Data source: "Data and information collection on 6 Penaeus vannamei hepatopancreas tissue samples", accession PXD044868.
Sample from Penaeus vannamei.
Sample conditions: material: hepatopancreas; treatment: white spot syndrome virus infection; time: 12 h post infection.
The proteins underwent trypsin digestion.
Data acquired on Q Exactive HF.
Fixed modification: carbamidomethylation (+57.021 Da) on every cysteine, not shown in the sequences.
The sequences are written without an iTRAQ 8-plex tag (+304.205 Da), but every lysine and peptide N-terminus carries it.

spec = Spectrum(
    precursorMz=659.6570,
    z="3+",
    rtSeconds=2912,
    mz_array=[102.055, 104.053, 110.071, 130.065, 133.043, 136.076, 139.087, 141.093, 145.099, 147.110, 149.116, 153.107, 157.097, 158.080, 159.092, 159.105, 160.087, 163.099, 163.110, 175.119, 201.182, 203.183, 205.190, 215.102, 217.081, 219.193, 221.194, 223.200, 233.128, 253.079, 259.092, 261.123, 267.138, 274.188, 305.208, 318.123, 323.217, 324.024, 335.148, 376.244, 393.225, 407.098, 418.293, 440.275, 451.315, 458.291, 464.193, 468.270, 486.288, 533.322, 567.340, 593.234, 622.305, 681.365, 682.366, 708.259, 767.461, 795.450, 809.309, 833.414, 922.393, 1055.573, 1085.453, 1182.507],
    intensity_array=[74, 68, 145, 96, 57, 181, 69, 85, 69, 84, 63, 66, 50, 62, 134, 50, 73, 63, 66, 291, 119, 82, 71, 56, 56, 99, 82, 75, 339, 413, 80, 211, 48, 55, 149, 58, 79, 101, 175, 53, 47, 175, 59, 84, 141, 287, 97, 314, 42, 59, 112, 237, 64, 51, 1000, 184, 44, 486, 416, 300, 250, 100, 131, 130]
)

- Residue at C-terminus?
  Arginine, i.e. R.

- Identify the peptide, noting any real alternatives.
  YVDLPYLTDEECR 0.99

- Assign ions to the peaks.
  immonium E at 102.055, immonium C(cam) at 133.043, immonium Y at 136.076, y1+ at 175.119, internal VD at 215.102, internal TD at 217.081, internal PY-CO at 233.128, internal EE at 259.092, internal PY at 261.123, y2-NH3+ at 318.123, y2+ at 335.148, a1+ at 440.275, y3+ at 464.193, b1+ at 468.270, b2+ at 567.340, y4+ at 593.234, b3+ at 682.366, y5+ at 708.259, a4+ at 767.461, b4+ at 795.450, y6+ at 809.309, y7+ at 922.393, b6+ at 1055.573, y8+ at 1085.453, y9+ at 1182.507

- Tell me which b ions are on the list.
  b1, b2, b3, b4 and b6.

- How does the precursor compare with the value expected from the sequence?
  The deviation from the calculated m/z of 659.6574 is -0.6 ppm.

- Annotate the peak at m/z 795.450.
  At m/z 795.450: b4+, corresponding to the first 4 residues (YVDL), charge 1+.